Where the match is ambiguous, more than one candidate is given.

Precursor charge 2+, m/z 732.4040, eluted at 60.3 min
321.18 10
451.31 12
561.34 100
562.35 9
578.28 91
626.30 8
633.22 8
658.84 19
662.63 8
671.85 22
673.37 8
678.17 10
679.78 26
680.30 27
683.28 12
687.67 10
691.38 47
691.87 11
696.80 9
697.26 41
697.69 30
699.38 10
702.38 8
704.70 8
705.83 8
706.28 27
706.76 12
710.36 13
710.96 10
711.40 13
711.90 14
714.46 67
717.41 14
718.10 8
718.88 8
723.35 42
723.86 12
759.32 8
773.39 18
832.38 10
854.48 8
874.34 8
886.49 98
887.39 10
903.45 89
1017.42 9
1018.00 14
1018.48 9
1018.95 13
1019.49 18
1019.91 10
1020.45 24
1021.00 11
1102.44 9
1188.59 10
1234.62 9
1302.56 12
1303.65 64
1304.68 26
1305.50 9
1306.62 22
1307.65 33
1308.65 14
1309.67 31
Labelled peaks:
561.34,y5
773.39,y7 +PD
886.49,y8 +L
1102.44,y10 +TD
578.28,b3 +(tmtpro)-GTD
691.38,b4 +L
903.45,b6 +PD
1188.59,b9 +TLA
673.37,b4-18
723.35,parent-18^2+
562.35,y5 13C
887.39,y8 13C
Leading candidate: (tmtpro)-GTDLPDTLATR
Conf.: firm
Monoisotopic mass: 1462.7952 Da
Precursor mass error: -1.2 ppm
Cleavages seen: 5 of 10
Species: Streptomyces formicae
Precursor neutral mass: 1462.793 Da
Residues whose order the peaks leave open: T2-D3, P5-D6, T7-A9, T10-R11

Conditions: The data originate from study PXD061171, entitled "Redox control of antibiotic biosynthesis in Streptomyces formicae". Organism: Streptomyces formicae. Peptides were generated by digestion with trypsin. Instrument: Orbitrap Eclipse (fragmentation by CID). Fragments were measured at unit resolution, so match them within 0.5 m/z.